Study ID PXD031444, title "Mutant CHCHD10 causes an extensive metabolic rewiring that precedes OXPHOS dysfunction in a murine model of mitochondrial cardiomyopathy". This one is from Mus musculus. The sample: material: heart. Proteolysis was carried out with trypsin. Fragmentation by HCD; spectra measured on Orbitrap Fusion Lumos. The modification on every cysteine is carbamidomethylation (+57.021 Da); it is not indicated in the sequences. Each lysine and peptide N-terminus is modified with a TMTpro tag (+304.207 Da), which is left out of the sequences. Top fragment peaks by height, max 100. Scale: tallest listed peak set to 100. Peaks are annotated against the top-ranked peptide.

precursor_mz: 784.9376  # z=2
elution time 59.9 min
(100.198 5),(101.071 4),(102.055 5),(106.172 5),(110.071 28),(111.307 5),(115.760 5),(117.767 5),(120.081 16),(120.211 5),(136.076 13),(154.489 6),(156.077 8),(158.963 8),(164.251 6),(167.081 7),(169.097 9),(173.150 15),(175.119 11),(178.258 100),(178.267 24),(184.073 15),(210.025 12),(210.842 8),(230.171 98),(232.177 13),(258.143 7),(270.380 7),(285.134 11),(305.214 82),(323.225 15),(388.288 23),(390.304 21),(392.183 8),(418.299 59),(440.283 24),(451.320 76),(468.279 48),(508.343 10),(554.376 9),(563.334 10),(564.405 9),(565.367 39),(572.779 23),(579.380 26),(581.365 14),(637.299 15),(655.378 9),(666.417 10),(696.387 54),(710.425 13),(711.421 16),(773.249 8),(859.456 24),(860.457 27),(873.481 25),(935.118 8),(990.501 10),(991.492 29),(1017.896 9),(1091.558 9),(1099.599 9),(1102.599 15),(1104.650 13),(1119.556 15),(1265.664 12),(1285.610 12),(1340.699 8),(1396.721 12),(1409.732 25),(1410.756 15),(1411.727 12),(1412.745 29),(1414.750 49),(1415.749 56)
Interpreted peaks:
| m/z | ion |
|---|---|
| 451.320 | y1 +K |
| 579.380 | y2 +Q |
| 710.425 | y3 +M |
| 873.481 | y4 +Y |
| 468.279 | b1 +Y |
| 581.365 | b2 +L |
| 696.387 | b3 +D |
| 859.456 | b4 +Y |
| 990.501 | b5 +M |
| 440.283 | a1 |
| 392.183 | internal-LDY |
| 101.071 | Imm-Q |
| 136.076 | Imm-Y |
| 305.214 | tag ion |
Assignment: YLDYMQK
Chance of being right: 0.99
Also possible: none close
Modified residues: only the fixed ones; Elemental formula: C60[13C]14H115N11[15N]4O19S; Theoretical neutral mass: 1567.8565 Da; From protein: Serine beta-lactamase-like protein LACTB, mitochondrial (Lactb, Q9EP89); Protein positions: 347-353; Species: Mus musculus; Residues the ladder does not order: none